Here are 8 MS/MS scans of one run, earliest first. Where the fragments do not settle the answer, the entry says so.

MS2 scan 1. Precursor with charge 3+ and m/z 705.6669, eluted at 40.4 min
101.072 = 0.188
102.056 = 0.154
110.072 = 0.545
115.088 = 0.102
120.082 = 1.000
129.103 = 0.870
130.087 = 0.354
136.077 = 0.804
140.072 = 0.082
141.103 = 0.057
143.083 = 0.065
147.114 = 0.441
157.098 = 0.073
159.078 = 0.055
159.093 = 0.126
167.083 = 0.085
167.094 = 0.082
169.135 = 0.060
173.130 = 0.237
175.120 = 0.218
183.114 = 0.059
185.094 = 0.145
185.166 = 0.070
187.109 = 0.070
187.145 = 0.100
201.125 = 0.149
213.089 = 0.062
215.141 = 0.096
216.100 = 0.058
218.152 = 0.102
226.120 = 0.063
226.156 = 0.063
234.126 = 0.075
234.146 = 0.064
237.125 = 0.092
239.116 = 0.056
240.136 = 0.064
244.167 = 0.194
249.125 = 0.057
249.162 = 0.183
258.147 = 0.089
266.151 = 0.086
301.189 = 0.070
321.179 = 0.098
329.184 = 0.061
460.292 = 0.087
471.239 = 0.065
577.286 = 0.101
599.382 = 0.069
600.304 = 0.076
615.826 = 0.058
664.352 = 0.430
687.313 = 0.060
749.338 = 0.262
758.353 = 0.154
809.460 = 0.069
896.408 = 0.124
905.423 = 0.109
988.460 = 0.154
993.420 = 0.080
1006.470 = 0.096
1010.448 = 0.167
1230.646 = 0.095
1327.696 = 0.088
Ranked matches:
- LYH(cam)SEAFTVNFGDTEEAK (tentative, 50%)
- (cam)-LYHSEAFTVNFGDTEEAK (speculative, 20%)
The peaks do not settle the modification site.
Peak identities under the best match:
101.072 = 0.188 unknown
102.056 = 0.154 immonium E
110.072 = 0.545 immonium H
115.088 = 0.102 unknown
120.082 = 1.000 immonium F
129.103 = 0.870 y(1)-H2O
130.087 = 0.354 y(1)-NH3
136.077 = 0.804 immonium Y
140.072 = 0.082 unknown
141.103 = 0.057 unknown
143.083 = 0.065 unknown
147.114 = 0.441 y(1)
157.098 = 0.073 unknown
159.078 = 0.055 unknown
159.093 = 0.126 unknown
167.083 = 0.085 unknown
167.094 = 0.082 unknown
169.135 = 0.060 unknown
173.130 = 0.237 unknown
175.120 = 0.218 unknown
183.114 = 0.059 unknown
185.094 = 0.145 unknown
185.166 = 0.070 unknown
187.109 = 0.070 unknown
187.145 = 0.100 unknown
201.125 = 0.149 y(2)-NH3
213.089 = 0.062 unknown
215.141 = 0.096 unknown
216.100 = 0.058 unknown
218.152 = 0.102 y(2)
226.120 = 0.063 unknown
226.156 = 0.063 unknown
234.126 = 0.075 unknown
234.146 = 0.064 unknown
237.125 = 0.092 unknown
239.116 = 0.056 unknown
240.136 = 0.064 unknown
244.167 = 0.194 unknown
249.125 = 0.057 int(FT)
249.162 = 0.183 a(2)
258.147 = 0.089 unknown
266.151 = 0.086 unknown
301.189 = 0.070 unknown
321.179 = 0.098 unknown
329.184 = 0.061 y(3)-H2O
460.292 = 0.087 unknown
471.239 = 0.065 b(3)
577.286 = 0.101 y(5)
599.382 = 0.069 unknown
600.304 = 0.076 unknown
615.826 = 0.058 unknown
664.352 = 0.430 unknown
687.313 = 0.060 b(5)
749.338 = 0.262 y(7)
758.353 = 0.154 b(6)
809.460 = 0.069 unknown
896.408 = 0.124 y(8)
905.423 = 0.109 b(7)
988.460 = 0.154 b(8)-H2O
993.420 = 0.080 y(9)-NH3
1006.470 = 0.096 b(8)
1010.448 = 0.167 y(9)
1230.646 = 0.095 unknown
1327.696 = 0.088 unknown

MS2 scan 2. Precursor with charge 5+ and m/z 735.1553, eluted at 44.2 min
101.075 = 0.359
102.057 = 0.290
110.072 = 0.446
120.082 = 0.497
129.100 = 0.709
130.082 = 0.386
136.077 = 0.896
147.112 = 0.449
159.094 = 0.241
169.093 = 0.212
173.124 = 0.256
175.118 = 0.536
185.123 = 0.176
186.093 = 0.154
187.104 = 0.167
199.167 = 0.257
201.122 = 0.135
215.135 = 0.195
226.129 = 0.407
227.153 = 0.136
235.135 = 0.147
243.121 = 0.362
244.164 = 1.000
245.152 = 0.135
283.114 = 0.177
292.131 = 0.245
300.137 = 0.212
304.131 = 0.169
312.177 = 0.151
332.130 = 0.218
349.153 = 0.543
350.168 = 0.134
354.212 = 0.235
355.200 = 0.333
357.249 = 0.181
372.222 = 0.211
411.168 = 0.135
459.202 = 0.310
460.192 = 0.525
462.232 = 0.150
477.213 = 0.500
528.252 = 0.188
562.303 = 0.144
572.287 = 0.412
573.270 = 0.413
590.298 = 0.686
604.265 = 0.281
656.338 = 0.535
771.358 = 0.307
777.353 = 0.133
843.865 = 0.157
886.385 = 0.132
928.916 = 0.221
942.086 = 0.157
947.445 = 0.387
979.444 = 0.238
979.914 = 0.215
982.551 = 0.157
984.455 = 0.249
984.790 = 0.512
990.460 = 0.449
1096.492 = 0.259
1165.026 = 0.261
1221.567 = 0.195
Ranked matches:
- QGYQLIEGNQVLHSFTAVC(cam)QDDGTWH(cam)RAMPR (speculative, 30%)
Peak identities:
101.075 = 0.359 unknown
102.057 = 0.290 immonium E
110.072 = 0.446 immonium H
120.082 = 0.497 immonium F
129.100 = 0.709 unknown
130.082 = 0.386 unknown
136.077 = 0.896 immonium Y
147.112 = 0.449 unknown
159.094 = 0.241 immonium W
169.093 = 0.212 unknown
173.124 = 0.256 unknown
175.118 = 0.536 y(1)
185.123 = 0.176 unknown
186.093 = 0.154 unknown
187.104 = 0.167 unknown
199.167 = 0.257 unknown
201.122 = 0.135 unknown
215.135 = 0.195 unknown
226.129 = 0.407 unknown
227.153 = 0.136 unknown
235.135 = 0.147 unknown
243.121 = 0.362 unknown
244.164 = 1.000 unknown
245.152 = 0.135 unknown
283.114 = 0.177 unknown
292.131 = 0.245 int(YQ)
300.137 = 0.212 int(AMP)
304.131 = 0.169 unknown
312.177 = 0.151 unknown
332.130 = 0.218 b(3)-NH3
349.153 = 0.543 b(3)
350.168 = 0.134 unknown
354.212 = 0.235 unknown
355.200 = 0.333 unknown
357.249 = 0.181 unknown
372.222 = 0.211 unknown
411.168 = 0.135 unknown
459.202 = 0.310 b(4)-H2O
460.192 = 0.525 unknown
462.232 = 0.150 unknown
477.213 = 0.500 b(4)
528.252 = 0.188 unknown
562.303 = 0.144 a(5)
572.287 = 0.412 b(5)-H2O
573.270 = 0.413 b(5)-NH3
590.298 = 0.686 b(5)
604.265 = 0.281 unknown
656.338 = 0.535 unknown
771.358 = 0.307 unknown
777.353 = 0.133 unknown
843.865 = 0.157 y(13)^2
886.385 = 0.132 unknown
928.916 = 0.221 y(15)^2
942.086 = 0.157 unknown
947.445 = 0.387 y(24)^3
979.444 = 0.238 y(16)^2
979.914 = 0.215 unknown
982.551 = 0.157 unknown
984.455 = 0.249 unknown
984.790 = 0.512 unknown
990.460 = 0.449 y(25)^3
1096.492 = 0.259 y(18)^2
1165.026 = 0.261 y(19)^2
1221.567 = 0.195 y(20)^2

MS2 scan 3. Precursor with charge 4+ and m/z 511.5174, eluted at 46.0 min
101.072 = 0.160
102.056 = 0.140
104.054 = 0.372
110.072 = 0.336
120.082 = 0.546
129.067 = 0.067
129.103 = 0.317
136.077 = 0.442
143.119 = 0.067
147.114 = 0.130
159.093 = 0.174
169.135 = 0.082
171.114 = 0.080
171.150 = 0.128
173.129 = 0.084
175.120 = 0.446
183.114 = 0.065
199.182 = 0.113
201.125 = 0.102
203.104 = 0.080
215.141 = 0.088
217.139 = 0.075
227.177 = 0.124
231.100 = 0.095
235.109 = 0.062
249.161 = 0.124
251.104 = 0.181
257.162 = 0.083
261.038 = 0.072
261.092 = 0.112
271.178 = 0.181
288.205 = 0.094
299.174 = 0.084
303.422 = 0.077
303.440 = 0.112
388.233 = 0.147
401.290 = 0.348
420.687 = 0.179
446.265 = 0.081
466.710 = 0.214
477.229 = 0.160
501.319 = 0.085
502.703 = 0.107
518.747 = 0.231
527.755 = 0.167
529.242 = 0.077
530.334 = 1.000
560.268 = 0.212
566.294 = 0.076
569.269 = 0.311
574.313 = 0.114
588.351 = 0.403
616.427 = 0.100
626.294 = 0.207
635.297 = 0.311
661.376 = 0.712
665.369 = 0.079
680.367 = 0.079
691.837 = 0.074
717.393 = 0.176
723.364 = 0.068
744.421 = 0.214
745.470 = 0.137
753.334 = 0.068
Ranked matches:
- NNK(cam)DSHSLTTNIMEILR (speculative, 35%)
- (cam)-NNKDSHSLTTNIMEILR (speculative, 30%)
- NNKDSH(cam)SLTTNIMEILR (speculative, 5%)
The peaks do not settle the modification site.
Peak identities under the best match:
101.072 = 0.160 unknown
102.056 = 0.140 immonium E
104.054 = 0.372 immonium M
110.072 = 0.336 immonium H
120.082 = 0.546 unknown
129.067 = 0.067 unknown
129.103 = 0.317 unknown
136.077 = 0.442 unknown
143.119 = 0.067 unknown
147.114 = 0.130 unknown
159.093 = 0.174 unknown
169.135 = 0.082 unknown
171.114 = 0.080 unknown
171.150 = 0.128 unknown
173.129 = 0.084 int(SL-CO)
175.120 = 0.446 y(1)
183.114 = 0.065 int(SL-H2O)
199.182 = 0.113 int(IL-CO)
201.125 = 0.102 int(SL)
203.104 = 0.080 int(TT)
215.141 = 0.088 int(LT)
217.139 = 0.075 unknown
227.177 = 0.124 int(IL)
231.100 = 0.095 unknown
235.109 = 0.062 unknown
249.161 = 0.124 unknown
251.104 = 0.181 unknown
257.162 = 0.083 unknown
261.038 = 0.072 unknown
261.092 = 0.112 int(ME)
271.178 = 0.181 y(2)-NH3
288.205 = 0.094 y(2)
299.174 = 0.084 unknown
303.422 = 0.077 unknown
303.440 = 0.112 unknown
388.233 = 0.147 unknown
401.290 = 0.348 y(3)
420.687 = 0.179 b(7)^2
446.265 = 0.081 unknown
466.710 = 0.214 unknown
477.229 = 0.160 b(8)^2
501.319 = 0.085 unknown
502.703 = 0.107 unknown
518.747 = 0.231 b(9)-H2O^2
527.755 = 0.167 b(9)^2
529.242 = 0.077 b(4)
530.334 = 1.000 y(4)
560.268 = 0.212 unknown
566.294 = 0.076 unknown
569.269 = 0.311 b(10)-H2O^2
574.313 = 0.114 unknown
588.351 = 0.403 unknown
616.427 = 0.100 unknown
626.294 = 0.207 b(11)-H2O^2
635.297 = 0.311 b(11)^2
661.376 = 0.712 y(5)
665.369 = 0.079 unknown
680.367 = 0.079 unknown
691.837 = 0.074 b(12)^2
717.393 = 0.176 unknown
723.364 = 0.068 unknown
744.421 = 0.214 unknown
745.470 = 0.137 unknown
753.334 = 0.068 b(6)

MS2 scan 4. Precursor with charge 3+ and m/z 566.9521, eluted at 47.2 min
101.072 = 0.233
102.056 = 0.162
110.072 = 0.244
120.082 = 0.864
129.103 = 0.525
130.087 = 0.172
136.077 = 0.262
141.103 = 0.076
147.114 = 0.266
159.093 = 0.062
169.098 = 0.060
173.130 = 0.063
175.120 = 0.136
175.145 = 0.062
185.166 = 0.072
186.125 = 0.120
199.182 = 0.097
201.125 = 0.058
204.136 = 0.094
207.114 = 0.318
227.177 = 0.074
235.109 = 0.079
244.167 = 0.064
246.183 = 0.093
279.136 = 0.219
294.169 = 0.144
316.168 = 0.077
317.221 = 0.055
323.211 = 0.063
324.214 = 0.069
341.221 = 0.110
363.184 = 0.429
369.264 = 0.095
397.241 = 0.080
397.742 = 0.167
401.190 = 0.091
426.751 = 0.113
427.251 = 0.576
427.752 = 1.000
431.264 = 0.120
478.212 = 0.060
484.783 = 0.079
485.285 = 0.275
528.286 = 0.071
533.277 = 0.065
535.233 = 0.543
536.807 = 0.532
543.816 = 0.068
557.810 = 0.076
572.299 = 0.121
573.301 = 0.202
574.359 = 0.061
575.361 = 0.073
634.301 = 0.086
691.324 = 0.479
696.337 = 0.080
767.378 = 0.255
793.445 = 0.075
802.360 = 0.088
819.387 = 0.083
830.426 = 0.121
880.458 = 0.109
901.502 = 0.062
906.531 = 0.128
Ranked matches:
- SFFK(cam)EALQGVGDMGR (fair, 65%)
- SFFKE(cam)ALQGVGDMGR (speculative, 5%)
The peaks do not settle the modification site.
Peak identities under the best match:
101.072 = 0.233 immonium Q
102.056 = 0.162 immonium E
110.072 = 0.244 unknown
120.082 = 0.864 immonium F
129.103 = 0.525 unknown
130.087 = 0.172 unknown
136.077 = 0.262 unknown
141.103 = 0.076 unknown
147.114 = 0.266 unknown
159.093 = 0.062 unknown
169.098 = 0.060 unknown
173.130 = 0.063 unknown
175.120 = 0.136 y(1)
175.145 = 0.062 unknown
185.166 = 0.072 unknown
186.125 = 0.120 unknown
199.182 = 0.097 unknown
201.125 = 0.058 unknown
204.136 = 0.094 unknown
207.114 = 0.318 a(2)
227.177 = 0.074 unknown
235.109 = 0.079 b(2)
244.167 = 0.064 unknown
246.183 = 0.093 unknown
279.136 = 0.219 unknown
294.169 = 0.144 unknown
316.168 = 0.077 unknown
317.221 = 0.055 unknown
323.211 = 0.063 unknown
324.214 = 0.069 unknown
341.221 = 0.110 unknown
363.184 = 0.429 y(3)
369.264 = 0.095 unknown
397.241 = 0.080 unknown
397.742 = 0.167 unknown
401.190 = 0.091 y(8)-H2O^2
426.751 = 0.113 unknown
427.251 = 0.576 unknown
427.752 = 1.000 unknown
431.264 = 0.120 unknown
478.212 = 0.060 y(4)
484.783 = 0.079 unknown
485.285 = 0.275 unknown
528.286 = 0.071 unknown
533.277 = 0.065 b(9)^2
535.233 = 0.543 y(5)
536.807 = 0.532 unknown
543.816 = 0.068 unknown
557.810 = 0.076 unknown
572.299 = 0.121 unknown
573.301 = 0.202 unknown
574.359 = 0.061 unknown
575.361 = 0.073 unknown
634.301 = 0.086 y(6)
691.324 = 0.479 y(7)
696.337 = 0.080 b(5)
767.378 = 0.255 b(6)
793.445 = 0.075 unknown
802.360 = 0.088 y(8)-NH3
819.387 = 0.083 y(8)
830.426 = 0.121 unknown
880.458 = 0.109 b(7)
901.502 = 0.062 unknown
906.531 = 0.128 unknown

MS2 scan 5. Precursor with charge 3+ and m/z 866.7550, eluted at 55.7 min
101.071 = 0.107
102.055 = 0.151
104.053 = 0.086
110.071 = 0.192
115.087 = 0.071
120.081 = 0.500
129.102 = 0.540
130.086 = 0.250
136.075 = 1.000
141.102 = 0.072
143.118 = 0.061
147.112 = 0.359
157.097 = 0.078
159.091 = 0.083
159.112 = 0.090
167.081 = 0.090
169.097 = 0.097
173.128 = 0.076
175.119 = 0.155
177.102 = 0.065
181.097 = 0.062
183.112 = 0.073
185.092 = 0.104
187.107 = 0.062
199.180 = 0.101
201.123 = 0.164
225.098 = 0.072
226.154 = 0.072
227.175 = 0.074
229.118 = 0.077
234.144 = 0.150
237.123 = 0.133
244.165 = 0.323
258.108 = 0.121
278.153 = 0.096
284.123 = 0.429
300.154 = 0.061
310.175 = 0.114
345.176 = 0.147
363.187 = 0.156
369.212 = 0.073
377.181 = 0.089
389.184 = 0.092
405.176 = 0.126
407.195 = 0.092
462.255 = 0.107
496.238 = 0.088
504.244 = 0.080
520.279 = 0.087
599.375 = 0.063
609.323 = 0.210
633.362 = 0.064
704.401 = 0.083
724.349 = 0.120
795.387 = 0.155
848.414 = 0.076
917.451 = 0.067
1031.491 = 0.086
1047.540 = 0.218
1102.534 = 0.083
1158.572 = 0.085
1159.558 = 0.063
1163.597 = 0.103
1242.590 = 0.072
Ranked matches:
- IIFHENYNAGTYQN(deam)DIALIEMK (good, 95%)
Peak identities:
101.071 = 0.107 immonium Q
102.055 = 0.151 immonium E
104.053 = 0.086 immonium M
110.071 = 0.192 immonium H
115.087 = 0.071 unknown
120.081 = 0.500 immonium F
129.102 = 0.540 y(1)-H2O
130.086 = 0.250 y(1)-NH3
136.075 = 1.000 immonium Y
141.102 = 0.072 unknown
143.118 = 0.061 unknown
147.112 = 0.359 y(1)
157.097 = 0.078 unknown
159.091 = 0.083 unknown
159.112 = 0.090 unknown
167.081 = 0.090 unknown
169.097 = 0.097 unknown
173.128 = 0.076 unknown
175.119 = 0.155 unknown
177.102 = 0.065 unknown
181.097 = 0.062 unknown
183.112 = 0.073 unknown
185.092 = 0.104 unknown
187.107 = 0.062 unknown
199.180 = 0.101 a(2)
201.123 = 0.164 int(DI-CO)
225.098 = 0.072 unknown
226.154 = 0.072 unknown
227.175 = 0.074 b(2)
229.118 = 0.077 int(DI)
234.144 = 0.150 unknown
237.123 = 0.133 unknown
244.165 = 0.323 unknown
258.108 = 0.121 unknown
278.153 = 0.096 y(2)
284.123 = 0.429 unknown
300.154 = 0.061 int(DIA)
310.175 = 0.114 unknown
345.176 = 0.147 unknown
363.187 = 0.156 unknown
369.212 = 0.073 unknown
377.181 = 0.089 unknown
389.184 = 0.092 y(3)-H2O
405.176 = 0.126 unknown
407.195 = 0.092 y(3)
462.255 = 0.107 unknown
496.238 = 0.088 unknown
504.244 = 0.080 unknown
520.279 = 0.087 y(4)
599.375 = 0.063 unknown
609.323 = 0.210 unknown
633.362 = 0.064 y(5)
704.401 = 0.083 y(6)
724.349 = 0.120 unknown
795.387 = 0.155 unknown
848.414 = 0.076 unknown
917.451 = 0.067 b(7)
1031.491 = 0.086 b(8)
1047.540 = 0.218 y(9)
1102.534 = 0.083 b(9)
1158.572 = 0.085 y(10)-NH3
1159.558 = 0.063 b(10)
1163.597 = 0.103 unknown
1242.590 = 0.072 b(11)-H2O

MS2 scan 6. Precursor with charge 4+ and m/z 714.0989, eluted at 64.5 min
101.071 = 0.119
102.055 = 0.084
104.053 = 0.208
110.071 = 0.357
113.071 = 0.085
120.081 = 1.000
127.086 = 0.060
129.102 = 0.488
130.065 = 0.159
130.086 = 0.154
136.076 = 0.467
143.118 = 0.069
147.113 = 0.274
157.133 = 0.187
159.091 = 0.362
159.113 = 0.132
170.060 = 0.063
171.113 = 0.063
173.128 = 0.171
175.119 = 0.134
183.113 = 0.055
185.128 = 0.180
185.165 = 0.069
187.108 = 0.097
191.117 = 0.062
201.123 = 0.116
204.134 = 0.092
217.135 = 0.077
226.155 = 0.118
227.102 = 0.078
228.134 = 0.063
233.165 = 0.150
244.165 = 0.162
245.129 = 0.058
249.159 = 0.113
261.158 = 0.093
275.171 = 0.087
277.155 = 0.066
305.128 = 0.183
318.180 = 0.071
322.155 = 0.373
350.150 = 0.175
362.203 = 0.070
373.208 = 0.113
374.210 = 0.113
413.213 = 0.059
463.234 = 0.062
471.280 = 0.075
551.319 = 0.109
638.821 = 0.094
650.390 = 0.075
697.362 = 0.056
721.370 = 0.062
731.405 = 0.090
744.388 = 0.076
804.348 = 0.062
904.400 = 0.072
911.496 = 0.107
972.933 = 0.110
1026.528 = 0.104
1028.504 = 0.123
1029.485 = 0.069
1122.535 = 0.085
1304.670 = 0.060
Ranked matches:
- WYLFGMGN(deam)EVDVHAAFFHGQALTNK (fair, 75%)
- WYLFGMGNEVDVHAAFFHGQALTNK via the M+1 peak (speculative, 5%)
Either deamidation, or the instrument picked a heavier isotope.
Peak identities under the best match:
101.071 = 0.119 immonium Q
102.055 = 0.084 immonium E
104.053 = 0.208 immonium M
110.071 = 0.357 immonium H
113.071 = 0.085 unknown
120.081 = 1.000 immonium F
127.086 = 0.060 unknown
129.102 = 0.488 y(1)-H2O
130.065 = 0.159 unknown
130.086 = 0.154 y(1)-NH3
136.076 = 0.467 immonium Y
143.118 = 0.069 unknown
147.113 = 0.274 y(1)
157.133 = 0.187 int(AL-CO)
159.091 = 0.362 immonium W
159.113 = 0.132 unknown
170.060 = 0.063 unknown
171.113 = 0.063 unknown
173.128 = 0.171 unknown
175.119 = 0.134 unknown
183.113 = 0.055 unknown
185.128 = 0.180 int(AL)
185.165 = 0.069 unknown
187.108 = 0.097 unknown
191.117 = 0.062 unknown
201.123 = 0.116 unknown
204.134 = 0.092 unknown
217.135 = 0.077 unknown
226.155 = 0.118 unknown
227.102 = 0.078 unknown
228.134 = 0.063 unknown
233.165 = 0.150 unknown
244.165 = 0.162 unknown
245.129 = 0.058 unknown
249.159 = 0.113 int(YL-CO)
261.158 = 0.093 y(2)
275.171 = 0.087 unknown
277.155 = 0.066 int(YL)
305.128 = 0.183 unknown
318.180 = 0.071 int(LFG)
322.155 = 0.373 a(2)
350.150 = 0.175 b(2)
362.203 = 0.070 y(3)
373.208 = 0.113 unknown
374.210 = 0.113 unknown
413.213 = 0.059 unknown
463.234 = 0.062 b(3)
471.280 = 0.075 unknown
551.319 = 0.109 unknown
638.821 = 0.094 unknown
650.390 = 0.075 unknown
697.362 = 0.056 unknown
721.370 = 0.062 y(13)^2
731.405 = 0.090 y(7)
744.388 = 0.076 unknown
804.348 = 0.062 unknown
904.400 = 0.072 unknown
911.496 = 0.107 unknown
972.933 = 0.110 unknown
1026.528 = 0.104 unknown
1028.504 = 0.123 y(19)^2
1029.485 = 0.069 unknown
1122.535 = 0.085 y(21)^2
1304.670 = 0.060 y(12)

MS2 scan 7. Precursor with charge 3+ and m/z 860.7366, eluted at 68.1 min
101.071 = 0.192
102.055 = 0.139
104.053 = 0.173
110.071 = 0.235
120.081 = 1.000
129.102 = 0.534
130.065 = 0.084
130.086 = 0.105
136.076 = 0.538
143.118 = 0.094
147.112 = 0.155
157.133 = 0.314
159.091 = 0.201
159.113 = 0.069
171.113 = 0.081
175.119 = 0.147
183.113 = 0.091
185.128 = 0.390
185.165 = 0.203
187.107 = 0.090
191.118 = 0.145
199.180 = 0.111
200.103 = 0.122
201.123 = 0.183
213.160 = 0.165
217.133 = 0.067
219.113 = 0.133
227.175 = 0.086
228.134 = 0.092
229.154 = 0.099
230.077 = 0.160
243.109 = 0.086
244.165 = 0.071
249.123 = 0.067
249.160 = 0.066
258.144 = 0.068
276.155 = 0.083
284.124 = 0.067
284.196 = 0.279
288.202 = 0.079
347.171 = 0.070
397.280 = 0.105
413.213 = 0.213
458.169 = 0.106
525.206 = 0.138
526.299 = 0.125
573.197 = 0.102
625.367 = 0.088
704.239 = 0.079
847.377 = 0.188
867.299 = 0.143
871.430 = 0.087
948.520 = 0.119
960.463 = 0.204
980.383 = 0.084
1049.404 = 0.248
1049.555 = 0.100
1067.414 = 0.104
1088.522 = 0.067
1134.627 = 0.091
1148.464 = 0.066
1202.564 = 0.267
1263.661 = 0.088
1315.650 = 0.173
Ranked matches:
- MPC(cam)AEDYLSVVLNQLC(cys)VLHEK (good, 90%)
Peak identities:
101.071 = 0.192 immonium Q
102.055 = 0.139 immonium E
104.053 = 0.173 immonium M
110.071 = 0.235 immonium H
120.081 = 1.000 unknown
129.102 = 0.534 y(1)-H2O
130.065 = 0.084 unknown
130.086 = 0.105 y(1)-NH3
136.076 = 0.538 immonium Y
143.118 = 0.094 unknown
147.112 = 0.155 y(1)
157.133 = 0.314 unknown
159.091 = 0.201 unknown
159.113 = 0.069 unknown
171.113 = 0.081 unknown
175.119 = 0.147 unknown
183.113 = 0.091 unknown
185.128 = 0.390 unknown
185.165 = 0.203 unknown
187.107 = 0.090 unknown
191.118 = 0.145 unknown
199.180 = 0.111 unknown
200.103 = 0.122 unknown
201.123 = 0.183 unknown
213.160 = 0.165 unknown
217.133 = 0.067 unknown
219.113 = 0.133 unknown
227.175 = 0.086 unknown
228.134 = 0.092 unknown
229.154 = 0.099 unknown
230.077 = 0.160 unknown
243.109 = 0.086 unknown
244.165 = 0.071 unknown
249.123 = 0.067 unknown
249.160 = 0.066 unknown
258.144 = 0.068 y(2)-H2O
276.155 = 0.083 y(2)
284.124 = 0.067 unknown
284.196 = 0.279 unknown
288.202 = 0.079 unknown
347.171 = 0.070 unknown
397.280 = 0.105 unknown
413.213 = 0.213 y(3)
458.169 = 0.106 int(PC(cam)AE)
525.206 = 0.138 unknown
526.299 = 0.125 y(4)
573.197 = 0.102 int(PC(cam)AED)
625.367 = 0.088 y(5)
704.239 = 0.079 b(6)
847.377 = 0.188 y(6)
867.299 = 0.143 b(7)
871.430 = 0.087 unknown
948.520 = 0.119 unknown
960.463 = 0.204 y(7)
980.383 = 0.084 b(8)
1049.404 = 0.248 b(9)-H2O
1049.555 = 0.100 unknown
1067.414 = 0.104 b(9)
1088.522 = 0.067 y(8)
1134.627 = 0.091 unknown
1148.464 = 0.066 b(10)-H2O
1202.564 = 0.267 y(9)
1263.661 = 0.088 unknown
1315.650 = 0.173 y(10)

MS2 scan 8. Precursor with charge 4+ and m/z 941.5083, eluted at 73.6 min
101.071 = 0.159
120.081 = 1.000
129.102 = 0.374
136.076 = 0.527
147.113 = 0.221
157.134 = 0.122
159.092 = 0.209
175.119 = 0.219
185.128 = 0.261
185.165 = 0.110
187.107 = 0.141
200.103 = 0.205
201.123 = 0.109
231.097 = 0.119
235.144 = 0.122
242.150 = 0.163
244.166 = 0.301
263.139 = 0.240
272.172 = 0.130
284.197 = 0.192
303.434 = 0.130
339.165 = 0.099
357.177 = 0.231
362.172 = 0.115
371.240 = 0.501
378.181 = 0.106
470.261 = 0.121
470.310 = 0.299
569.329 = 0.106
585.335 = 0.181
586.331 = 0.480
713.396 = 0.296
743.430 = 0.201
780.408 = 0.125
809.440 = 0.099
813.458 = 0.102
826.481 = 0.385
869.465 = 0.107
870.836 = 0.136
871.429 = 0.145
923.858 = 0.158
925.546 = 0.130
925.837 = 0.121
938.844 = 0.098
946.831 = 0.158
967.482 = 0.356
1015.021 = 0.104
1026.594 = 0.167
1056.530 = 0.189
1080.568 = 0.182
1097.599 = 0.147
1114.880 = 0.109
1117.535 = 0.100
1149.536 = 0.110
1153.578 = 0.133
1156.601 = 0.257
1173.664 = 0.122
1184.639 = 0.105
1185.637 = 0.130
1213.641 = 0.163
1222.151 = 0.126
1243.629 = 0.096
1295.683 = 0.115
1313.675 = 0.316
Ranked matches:
- TEVSSNHVLIYLDKVSN(deam)QTLSLFFTVLQDVPVR (tentative, 60%)
- TEVSSNHVLIYLDKVSNQ(deam)TLSLFFTVLQDVPVR (speculative, 20%)
The peaks do not settle the modification site.
Peak identities under the best match:
101.071 = 0.159 immonium Q
120.081 = 1.000 immonium F
129.102 = 0.374 unknown
136.076 = 0.527 immonium Y
147.113 = 0.221 unknown
157.134 = 0.122 unknown
159.092 = 0.209 unknown
175.119 = 0.219 y(1)
185.128 = 0.261 unknown
185.165 = 0.110 unknown
187.107 = 0.141 int(VS)
200.103 = 0.205 unknown
201.123 = 0.109 int(LS)
231.097 = 0.119 b(2)
235.144 = 0.122 unknown
242.150 = 0.163 int(LQ)
244.166 = 0.301 unknown
263.139 = 0.240 unknown
272.172 = 0.130 unknown
284.197 = 0.192 unknown
303.434 = 0.130 unknown
339.165 = 0.099 unknown
357.177 = 0.231 int(LQD)
362.172 = 0.115 unknown
371.240 = 0.501 y(3)
378.181 = 0.106 unknown
470.261 = 0.121 unknown
470.310 = 0.299 y(4)
569.329 = 0.106 unknown
585.335 = 0.181 y(5)
586.331 = 0.480 unknown
713.396 = 0.296 y(6)
743.430 = 0.201 unknown
780.408 = 0.125 unknown
809.440 = 0.099 y(7)-NH3
813.458 = 0.102 unknown
826.481 = 0.385 y(7)
869.465 = 0.107 unknown
870.836 = 0.136 unknown
871.429 = 0.145 unknown
923.858 = 0.158 unknown
925.546 = 0.130 y(8)
925.837 = 0.121 unknown
938.844 = 0.098 unknown
946.831 = 0.158 b(25)^3
967.482 = 0.356 b(9)
1015.021 = 0.104 b(18)^2
1026.594 = 0.167 y(9)
1056.530 = 0.189 b(19)-H2O^2
1080.568 = 0.182 b(10)
1097.599 = 0.147 unknown
1114.880 = 0.109 unknown
1117.535 = 0.100 unknown
1149.536 = 0.110 unknown
1153.578 = 0.133 unknown
1156.601 = 0.257 b(21)-H2O^2
1173.664 = 0.122 y(10)
1184.639 = 0.105 unknown
1185.637 = 0.130 unknown
1213.641 = 0.163 b(22)-NH3^2
1222.151 = 0.126 b(22)^2
1243.629 = 0.096 b(11)
1295.683 = 0.115 b(23)^2
1313.675 = 0.316 unknown

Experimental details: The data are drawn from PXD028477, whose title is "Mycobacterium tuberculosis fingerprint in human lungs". Organisms in this study: Homo sapiens and Mycobacterium tuberculosis H37Rv. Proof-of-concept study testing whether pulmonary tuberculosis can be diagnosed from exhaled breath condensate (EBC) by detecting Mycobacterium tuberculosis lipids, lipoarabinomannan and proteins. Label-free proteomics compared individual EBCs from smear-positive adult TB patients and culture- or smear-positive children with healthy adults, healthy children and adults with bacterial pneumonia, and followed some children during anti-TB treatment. Sample conditions: material: exhaled breath condensate; extract: total protein, trypsin digest. Peptides were generated by digestion with trypsin. The spectra were recorded on Q Exactive HF-X.